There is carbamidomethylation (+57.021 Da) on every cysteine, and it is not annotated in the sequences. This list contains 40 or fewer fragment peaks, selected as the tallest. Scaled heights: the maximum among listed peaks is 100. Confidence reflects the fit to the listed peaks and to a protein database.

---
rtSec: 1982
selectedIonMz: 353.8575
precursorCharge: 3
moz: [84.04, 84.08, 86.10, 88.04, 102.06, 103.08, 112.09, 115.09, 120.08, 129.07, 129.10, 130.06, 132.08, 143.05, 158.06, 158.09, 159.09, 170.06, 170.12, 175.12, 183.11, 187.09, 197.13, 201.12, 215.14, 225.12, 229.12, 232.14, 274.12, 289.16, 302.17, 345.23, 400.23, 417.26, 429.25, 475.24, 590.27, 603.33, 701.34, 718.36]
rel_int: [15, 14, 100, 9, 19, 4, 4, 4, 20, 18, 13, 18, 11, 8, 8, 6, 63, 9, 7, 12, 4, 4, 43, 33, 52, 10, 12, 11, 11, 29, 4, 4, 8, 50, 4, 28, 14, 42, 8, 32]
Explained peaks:
- 84.04: imm(E-H2O)
- 84.08: imm(K-NH3)
- 86.10: imm(L/I)
- 88.04: imm(D)
- 102.06: imm(E)
- 112.09: imm(R-NH3)
- 129.10: y1-H2O
- 159.09: imm(W)
- 201.12: a2
- 229.12: b2
- 302.17: y5++
- 400.23: y4-NH3
- 417.26: y4
- 603.33: y5
- 701.34: y6-NH3
- 718.36: y6
Ranking:
#1 VEIDWGGRK [high]
Mods: none | Formula: C47H74N14O14 | Calculated mass: 1058.5509 Da | Precursor error: -0.2 ppm | Cleavages seen: 4 of 8 | Observed mass: 1058.551 Da | Order not shown by the fragments: V1-E2, G6-K9

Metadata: The sample originates from Hyphomicrobium sp. MC8b. Sample details: strain: MC8b; material: cells; medium: mineral minimal medium; time: exponential phase; genome: PRJEB40967. Proteins were cut into peptides with trypsin. The mass spectrometer used for acquisition was Q Exactive HF.